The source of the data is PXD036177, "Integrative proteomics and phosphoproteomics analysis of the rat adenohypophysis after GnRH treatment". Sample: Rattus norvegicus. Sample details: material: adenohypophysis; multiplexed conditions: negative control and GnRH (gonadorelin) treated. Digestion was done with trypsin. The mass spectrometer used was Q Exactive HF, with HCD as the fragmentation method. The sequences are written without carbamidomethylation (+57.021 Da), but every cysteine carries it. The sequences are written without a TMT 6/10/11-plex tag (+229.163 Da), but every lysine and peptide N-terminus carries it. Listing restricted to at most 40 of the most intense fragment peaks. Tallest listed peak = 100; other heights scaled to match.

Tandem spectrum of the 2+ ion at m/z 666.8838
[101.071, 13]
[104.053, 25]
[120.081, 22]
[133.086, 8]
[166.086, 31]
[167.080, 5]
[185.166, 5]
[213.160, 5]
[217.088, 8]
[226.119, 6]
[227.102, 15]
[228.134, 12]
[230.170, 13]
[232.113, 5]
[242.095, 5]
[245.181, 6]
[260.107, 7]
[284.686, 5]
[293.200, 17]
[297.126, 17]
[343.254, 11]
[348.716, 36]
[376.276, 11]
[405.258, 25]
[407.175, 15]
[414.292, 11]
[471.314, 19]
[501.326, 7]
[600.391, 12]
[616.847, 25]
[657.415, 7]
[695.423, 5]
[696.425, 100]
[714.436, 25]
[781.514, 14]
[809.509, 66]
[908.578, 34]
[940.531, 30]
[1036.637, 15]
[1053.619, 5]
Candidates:
- LAGPQLVQMF	99%
Molecular formula: C59[13C]4H102N13[15N]O15S; Theoretical neutral mass: 1331.7474 Da; Precursor mass error: +4.2 ppm; Protein: 26S proteasome regulatory subunit 6A (Psmc3, Q63569); Location: 251-260; Neutral mass: 1331.753 Da; Order taken from the database: P4-Q5
Interpreted peaks: 101.07 Imm-Q, 104.05 Imm-M, 120.08 Imm-F, 166.09 y1+, 185.17 internal LV-CO, 213.16 internal LV, 226.12 internal PQ, 228.13 internal VQ, 230.17 tag ion, 232.11 internal QM-CO, 260.11 internal QM, 297.13 y2+, 343.25 b1+, 407.18 y3-H2O+, 414.29 b2+, 471.31 b3+, 696.43 b5+, 781.51 a6+, 809.51 b6+, 908.58 b7+, 1036.64 b8+